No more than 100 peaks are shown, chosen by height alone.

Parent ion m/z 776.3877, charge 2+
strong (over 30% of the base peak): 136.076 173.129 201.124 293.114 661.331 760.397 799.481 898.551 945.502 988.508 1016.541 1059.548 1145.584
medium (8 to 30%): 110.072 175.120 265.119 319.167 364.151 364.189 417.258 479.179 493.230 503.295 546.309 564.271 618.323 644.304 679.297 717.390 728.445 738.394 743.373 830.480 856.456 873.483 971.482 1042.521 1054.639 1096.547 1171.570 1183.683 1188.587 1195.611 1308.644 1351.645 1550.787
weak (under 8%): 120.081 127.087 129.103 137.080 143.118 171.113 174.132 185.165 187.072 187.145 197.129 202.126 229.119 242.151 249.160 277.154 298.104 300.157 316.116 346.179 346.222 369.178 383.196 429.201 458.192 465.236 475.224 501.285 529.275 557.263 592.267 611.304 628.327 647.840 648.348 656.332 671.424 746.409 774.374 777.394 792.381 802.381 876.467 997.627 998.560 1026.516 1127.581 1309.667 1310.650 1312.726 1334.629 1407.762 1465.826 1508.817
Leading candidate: SLYEADLVDEAK[Carbamyl]R (confidence 90%)
PTMs: carbamylation on K12
Elemental formula: C66H106N18O25
Calculated mass: 1550.7577 Da
Mass error: +2.1 ppm
Intensity explained: 57%
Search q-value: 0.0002
Neutral mass: 1550.761 Da
Stretches of unproven order: S1-L2
Fragment assignments: 136.076 [immonium Y], 661.331 [y5], 293.114 [internal YE], 173.129 [a2], 760.397 [y6], 1059.548 [y9], 201.124 [b2], 988.508 [y8], 873.483 [y7], 175.120 [y1], 971.482 [y8-NH3], 1042.521 [y9-NH3], 1188.587 [y10], 265.119 [internal YE-CO], 1171.570 [y10-NH3], 644.304 [y5-NH3], 364.189 [b3], 743.373 [y6-NH3], 546.309 [y4], 479.179 [internal YEAD], 364.151 [internal YEA], 856.456 [y7-NH3], 493.230 [b4], 417.258 [y3], 679.297 [b6], 1351.645 [y11], 564.271 [b5], 1334.629 [y11-NH3], 529.275 [y4-NH3], 475.224 [b4-H2O], 316.116 [internal EAD], 229.119 [internal DL], 137.080 [immonium Y 13C], 429.201 [internal EADL], 249.160 [internal LY-CO], 346.179 [b3-H2O], 346.222 [y2], 300.157 [internal ADL], 187.072 [internal AD], 277.154 [internal LY], 774.374 [b7-H2O], 202.126 [b2 13C], 174.132 [a2 13C], 298.104 [internal EAD-H2O], 465.236 [a4], 792.381 [b7]

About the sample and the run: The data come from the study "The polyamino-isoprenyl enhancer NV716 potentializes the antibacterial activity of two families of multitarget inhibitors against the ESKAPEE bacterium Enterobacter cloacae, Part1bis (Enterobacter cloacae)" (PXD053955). The analysed material came from Enterobacter cloacae. Conditions of this sample: strain: ATCC 23355; material: cell lysate; extract: streptavidin enrichment of click-labelled proteins. Proteins were cut into peptides with trypsin. MS used: Q Exactive Plus. Multiply charged fragments may be listed at their singly charged m/z, since the data were charge-deconvoluted.